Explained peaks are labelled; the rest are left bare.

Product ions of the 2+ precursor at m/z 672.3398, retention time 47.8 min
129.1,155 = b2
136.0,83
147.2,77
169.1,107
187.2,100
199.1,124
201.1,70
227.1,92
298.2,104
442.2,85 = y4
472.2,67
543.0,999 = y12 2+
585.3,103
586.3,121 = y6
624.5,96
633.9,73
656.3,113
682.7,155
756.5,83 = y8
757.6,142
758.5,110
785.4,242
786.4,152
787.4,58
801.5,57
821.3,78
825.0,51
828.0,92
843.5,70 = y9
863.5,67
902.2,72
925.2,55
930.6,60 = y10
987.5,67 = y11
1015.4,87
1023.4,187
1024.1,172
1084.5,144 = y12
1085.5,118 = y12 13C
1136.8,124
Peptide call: AGMPGSSGLGSPLGR (firm)
PTMs: none
Precursor error: -1.0 ppm
Bond coverage: 8 of 14
Taxon: Mus musculus
Measured neutral mass: 1342.665 Da

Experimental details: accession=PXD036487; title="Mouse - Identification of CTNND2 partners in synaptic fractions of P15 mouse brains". Sample species: Mus musculus. Brain subcellular fractionation gave CHAPS-solubilised synaptic membranes; co-IP used anti-CTNND2 or IgG cross-linked to protein G magnetic beads; on-bead trypsin/LysC digestion; C18 StageTip desalting; LC-MS/MS on an Orbitrap Fusion. Sample conditions: strain: Swiss; material: brain synaptic membrane fraction; time: postnatal day 15. Proteolysis: trypsin. The measurements used Orbitrap Fusion as the mass spectrometer and HCD for fragmentation. Fragment tolerance: 0.5 m/z.